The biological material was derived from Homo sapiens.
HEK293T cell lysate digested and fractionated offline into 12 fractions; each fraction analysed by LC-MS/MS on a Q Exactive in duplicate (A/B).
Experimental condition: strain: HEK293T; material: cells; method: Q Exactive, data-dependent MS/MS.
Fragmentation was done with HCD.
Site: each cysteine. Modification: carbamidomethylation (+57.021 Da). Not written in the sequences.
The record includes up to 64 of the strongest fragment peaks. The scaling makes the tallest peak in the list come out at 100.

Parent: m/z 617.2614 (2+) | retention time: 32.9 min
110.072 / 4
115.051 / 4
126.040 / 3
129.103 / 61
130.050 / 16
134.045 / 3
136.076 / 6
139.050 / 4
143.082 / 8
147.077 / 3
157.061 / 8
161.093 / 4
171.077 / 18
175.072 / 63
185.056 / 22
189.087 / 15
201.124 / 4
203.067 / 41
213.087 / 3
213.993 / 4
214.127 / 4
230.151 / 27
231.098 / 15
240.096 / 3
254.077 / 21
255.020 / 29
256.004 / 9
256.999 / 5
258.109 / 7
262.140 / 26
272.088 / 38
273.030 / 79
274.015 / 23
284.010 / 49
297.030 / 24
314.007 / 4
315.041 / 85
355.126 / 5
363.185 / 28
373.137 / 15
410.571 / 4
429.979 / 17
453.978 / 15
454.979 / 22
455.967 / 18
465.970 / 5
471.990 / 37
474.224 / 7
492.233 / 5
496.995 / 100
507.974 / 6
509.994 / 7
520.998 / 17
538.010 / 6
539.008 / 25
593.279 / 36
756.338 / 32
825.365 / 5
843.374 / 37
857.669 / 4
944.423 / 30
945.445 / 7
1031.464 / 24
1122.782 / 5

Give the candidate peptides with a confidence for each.
1. DSSTSYTETKD, probability 0.99

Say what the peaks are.
y(1) (134.045) | y(2) (262.140) | y(3) (363.185) | y(4) (492.233) | y(5) (593.279) | y(6) (756.338) | y(7) (843.374) | y(8) (944.423) | y(9) (1031.464) | b(2) (203.067) | y(4)-H2O (474.224) | y(7)-H2O (825.365) | b(2)-H2O (185.056) | b(3)-H2O (272.088) | b(4)-H2O (373.137) | a(2) (175.072) | imm Y (136.076)

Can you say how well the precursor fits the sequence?
Calculated m/z 617.2595 implies an error of +3.1 ppm.